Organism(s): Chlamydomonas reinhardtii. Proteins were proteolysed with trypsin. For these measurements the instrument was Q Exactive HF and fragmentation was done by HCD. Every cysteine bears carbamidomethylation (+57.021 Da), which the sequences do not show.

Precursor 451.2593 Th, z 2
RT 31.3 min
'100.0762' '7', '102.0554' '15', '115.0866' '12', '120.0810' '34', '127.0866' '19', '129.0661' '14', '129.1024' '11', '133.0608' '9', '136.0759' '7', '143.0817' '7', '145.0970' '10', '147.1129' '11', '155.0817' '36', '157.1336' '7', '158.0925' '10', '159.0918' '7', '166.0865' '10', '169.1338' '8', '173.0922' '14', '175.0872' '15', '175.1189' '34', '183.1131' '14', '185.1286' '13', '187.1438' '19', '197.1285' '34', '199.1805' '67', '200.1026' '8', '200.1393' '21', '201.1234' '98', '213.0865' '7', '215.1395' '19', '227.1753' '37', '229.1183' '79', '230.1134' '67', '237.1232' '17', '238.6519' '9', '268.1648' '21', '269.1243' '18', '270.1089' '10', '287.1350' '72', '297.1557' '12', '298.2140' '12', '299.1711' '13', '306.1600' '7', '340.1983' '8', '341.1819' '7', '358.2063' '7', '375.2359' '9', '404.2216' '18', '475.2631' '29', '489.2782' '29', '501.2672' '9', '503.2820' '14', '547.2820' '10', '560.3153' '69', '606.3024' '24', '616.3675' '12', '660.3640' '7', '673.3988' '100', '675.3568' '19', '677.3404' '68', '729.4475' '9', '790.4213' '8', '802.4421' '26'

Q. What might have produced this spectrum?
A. VEIANLSR (prob. 0.99)

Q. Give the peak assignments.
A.
Imm-E	102.0554
y1-17	158.0925
y1	175.1189
a2	201.1234
b2	229.1183
internal-IAN	299.1711
y3-17	358.2063
y3	375.2359
y4	489.2782
y5	560.3153
y6	673.3988
y7	802.4421

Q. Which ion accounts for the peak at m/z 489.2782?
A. mz=489.2782; ion=y4; description=the last 4 residues (NLSR), charge 1+

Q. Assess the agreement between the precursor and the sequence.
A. Error in ppm: +1.3 (calculated m/z 451.2587).

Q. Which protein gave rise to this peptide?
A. Cilia- and flagella-associated protein 58 (CFAP58, A8HUA1), residues 122 to 129.